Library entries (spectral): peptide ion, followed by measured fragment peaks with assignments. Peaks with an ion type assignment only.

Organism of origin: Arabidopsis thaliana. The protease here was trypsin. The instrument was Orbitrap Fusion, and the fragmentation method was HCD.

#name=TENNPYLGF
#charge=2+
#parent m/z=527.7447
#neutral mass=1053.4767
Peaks
86.096=30 L/I immonium
120.081=69 F immonium
136.075=28 Y immonium
166.086=100 y1
171.112=5 internal-LG
201.098=4 internal-NN-CO
203.102=7 a2
223.107=77 y2
229.092=8 internal-NN
231.097=12 b2
233.128=15 internal-PY-CO
261.123=15 internal-PY
336.191=8 y3
345.139=4 b3
358.137=3 internal-ENN
374.207=9 internal-PYL
375.164=5 internal-NPY
441.173=4 b4-H2O
442.156=9 b4-NH3
459.182=20 b4
539.208=15 b5-NH3
556.232=13 b5
596.310=4 y5
701.288=5 b6-H2O
702.270=11 b6-NH3
719.294=11 b6
Confidence: very high, 99%

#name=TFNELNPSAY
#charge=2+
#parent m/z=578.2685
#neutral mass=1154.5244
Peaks
86.096=37 L/I immonium
136.075=73 Y immonium
182.081=100 y1
216.097=21 internal-NE-CO
221.128=73 a2
244.093=24 internal-NE
253.120=45 y2
437.203=39 y4
492.208=29 b4
587.280=23 b5-H2O
605.295=36 b5
719.333=29 b6
Confidence: very high, 99%

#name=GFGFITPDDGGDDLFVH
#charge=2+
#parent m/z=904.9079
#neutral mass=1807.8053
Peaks
110.071=10 H immonium
120.080=59 F immonium
156.077=49 y1
177.102=48 a2
205.097=29 b2
255.144=15 y2
262.119=76 b3
381.193=56 a4
402.215=22 y3
409.188=25 b4
515.304=18 y4
557.189=18 internal-PDDGGD
593.755=37 y11^2
630.324=17 y5
859.405=22 y8
1186.502=100 y11
1287.553=53 y12
Confidence: very high, 99%

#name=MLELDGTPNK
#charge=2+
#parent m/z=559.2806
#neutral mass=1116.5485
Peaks
86.097=12 L/I immonium
102.056=2 E immonium
104.054=22 M immonium
129.104=6 y1-H2O
147.115=3 y1
212.106=7 internal-PN
215.142=7 internal-LE-CO
217.140=100 a2
225.126=2 internal-LE-H2O
243.140=7 internal-LE
245.136=28 b2
261.160=6 y2
340.203=6 y3-H2O
341.187=9 y3-NH3
358.214=56 y3
374.181=12 b3
459.268=3 y4
498.274=6 y5-H2O
516.286=18 y5
613.305=3 y6-H2O
631.315=22 y6
726.390=4 y7-H2O
744.401=29 y7
855.435=15 y8-H2O
873.447=45 y8
986.536=13 y9
Confidence: very high, 99%

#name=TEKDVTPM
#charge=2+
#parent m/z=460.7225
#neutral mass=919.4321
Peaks
84.080=20 K-NH3 immonium
102.054=4 E immonium
203.103=10 a2
231.096=6 b2
247.111=100 y2
444.244=11 internal-KDVT
474.218=10 b4
573.288=9 b5
656.331=11 b6-H2O
674.333=7 b6
Confidence: high, 95%